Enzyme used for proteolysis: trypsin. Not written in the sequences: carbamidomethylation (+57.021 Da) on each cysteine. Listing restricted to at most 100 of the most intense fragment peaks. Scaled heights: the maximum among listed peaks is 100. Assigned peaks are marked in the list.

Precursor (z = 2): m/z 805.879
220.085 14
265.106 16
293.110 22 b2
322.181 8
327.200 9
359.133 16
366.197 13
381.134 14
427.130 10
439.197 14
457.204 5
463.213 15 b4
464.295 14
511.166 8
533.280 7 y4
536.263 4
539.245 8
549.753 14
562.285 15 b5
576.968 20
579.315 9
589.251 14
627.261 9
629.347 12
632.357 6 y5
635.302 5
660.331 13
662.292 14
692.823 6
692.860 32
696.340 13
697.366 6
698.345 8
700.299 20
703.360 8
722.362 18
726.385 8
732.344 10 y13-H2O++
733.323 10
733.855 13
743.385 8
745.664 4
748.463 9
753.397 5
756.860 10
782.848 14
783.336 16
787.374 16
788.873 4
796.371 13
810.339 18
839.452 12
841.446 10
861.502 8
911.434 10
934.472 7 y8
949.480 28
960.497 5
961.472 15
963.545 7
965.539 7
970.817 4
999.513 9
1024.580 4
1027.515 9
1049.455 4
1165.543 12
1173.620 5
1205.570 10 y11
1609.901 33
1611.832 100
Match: EYIGVDACAVNLMR
Conf.: 80%
Also possible: none found
Neutral mass: 1609.743 Da